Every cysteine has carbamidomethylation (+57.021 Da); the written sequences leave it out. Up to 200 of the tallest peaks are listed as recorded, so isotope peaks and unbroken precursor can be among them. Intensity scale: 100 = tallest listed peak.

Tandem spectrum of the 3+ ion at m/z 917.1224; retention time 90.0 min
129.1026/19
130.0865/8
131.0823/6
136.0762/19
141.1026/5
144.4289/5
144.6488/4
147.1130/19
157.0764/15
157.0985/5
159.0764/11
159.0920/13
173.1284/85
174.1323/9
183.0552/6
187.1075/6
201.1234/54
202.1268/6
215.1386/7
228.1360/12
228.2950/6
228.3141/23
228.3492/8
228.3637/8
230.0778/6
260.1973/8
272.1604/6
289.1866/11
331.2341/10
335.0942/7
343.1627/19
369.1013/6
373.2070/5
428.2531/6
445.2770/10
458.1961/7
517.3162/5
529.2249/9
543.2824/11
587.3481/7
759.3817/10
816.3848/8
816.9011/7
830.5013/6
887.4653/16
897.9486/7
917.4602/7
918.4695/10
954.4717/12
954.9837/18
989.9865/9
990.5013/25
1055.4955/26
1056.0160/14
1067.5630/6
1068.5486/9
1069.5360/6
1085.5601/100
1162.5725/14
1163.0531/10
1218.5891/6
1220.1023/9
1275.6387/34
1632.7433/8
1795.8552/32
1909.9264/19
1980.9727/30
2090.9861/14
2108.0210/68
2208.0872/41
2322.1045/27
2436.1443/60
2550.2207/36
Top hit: TVLNDVEALYDEGVERGAEETQALK
Confidence: good
Alternatives: none
Chemical formula: C117H189N31O45 | Calculated monoisotopic mass: 2748.3454 Da | Error: -0.0 ppm | Matched intensity: 51% | Bonds covered: 11 of 24 | Protein: Bacterial protein of uncharacterized function (DUF883) (NCTC10529_00029, A0AAX2J273) | Protein positions: 18-42 | Taxon: Kingella kingae | Residues whose order the peaks leave open: T1-V2, L9-Y10, D11-Q22
Identified fragments: 147.1130 is y1, 260.1973 is y2, 331.2341 is y3, 816.3848 is y15^2, 954.4717 is y17^2, 989.9865 is y18^2, 2108.0210 is y19, 2322.1045 is y21, 2436.1443 is y22, 1218.5891 is y22^2, 201.1234 is b2, 428.2531 is b4, 543.2824 is b5, 129.1026 is y1-H2O, 130.0865 is y1-NH3, 272.1604 is y5-NH3^2, 1085.5601 is y10-NH3, 2090.9861 is y19-NH3, 173.1284 is a2, 157.0985 is int GV, 228.1360 is int LN, 230.0778 is int ND, 343.1627 is int LND, 136.0762 is immonium Y, 174.1323 is a2 13C, 202.1268 is b2 13C

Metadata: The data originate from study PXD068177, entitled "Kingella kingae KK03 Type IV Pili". Sample organism: Kingella kingae PYKK081. Sample conditions: strain: KK03; genotype: wild type; material: purified type IV pili; medium: chocolate agar. Protease for the digest: trypsin. Recorded on Orbitrap Exploris 480.